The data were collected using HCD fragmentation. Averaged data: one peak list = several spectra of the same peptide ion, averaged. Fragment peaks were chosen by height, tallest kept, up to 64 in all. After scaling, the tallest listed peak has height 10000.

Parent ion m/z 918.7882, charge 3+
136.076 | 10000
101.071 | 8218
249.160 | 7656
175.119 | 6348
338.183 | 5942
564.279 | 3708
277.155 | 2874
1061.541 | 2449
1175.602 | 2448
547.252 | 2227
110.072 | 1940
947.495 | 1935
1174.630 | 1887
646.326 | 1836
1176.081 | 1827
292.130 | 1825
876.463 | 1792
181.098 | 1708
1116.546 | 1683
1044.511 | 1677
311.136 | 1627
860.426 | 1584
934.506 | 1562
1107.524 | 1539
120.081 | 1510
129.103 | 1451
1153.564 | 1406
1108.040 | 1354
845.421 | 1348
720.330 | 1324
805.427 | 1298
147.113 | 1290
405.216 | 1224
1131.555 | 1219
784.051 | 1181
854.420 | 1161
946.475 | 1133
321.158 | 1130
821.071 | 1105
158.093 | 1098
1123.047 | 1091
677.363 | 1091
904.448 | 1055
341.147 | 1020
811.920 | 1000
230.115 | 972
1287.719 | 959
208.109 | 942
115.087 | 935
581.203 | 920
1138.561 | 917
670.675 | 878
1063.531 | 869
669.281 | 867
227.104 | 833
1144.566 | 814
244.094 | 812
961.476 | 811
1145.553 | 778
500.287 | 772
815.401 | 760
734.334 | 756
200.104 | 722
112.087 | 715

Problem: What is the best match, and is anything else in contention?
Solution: LYQPQDATTNPSLILNAAQIPEYR with a potassium ion in place of a proton (+37.956 Da) (unlocalised)
Posterior probability: 99%

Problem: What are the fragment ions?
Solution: imm Y (136.08), imm Q (101.07), a2 (249.16), y1 (175.12), y2 (338.18), y4 (564.28), b2 (277.16), y9 (1061.54), y4-NH3 (547.25), y8 (947.50), y10 (1174.63), internal YQ (292.13), y7 (876.46), y9-NH3 (1044.51), y6 (805.43), b3 (405.22), y21(3+) (784.05), y2-NH3 (321.16), y1-NH3 (158.09), y5 (677.36), y11 (1287.72), internal PE (227.10), internal AQ (200.10), imm R-NH3 (112.09)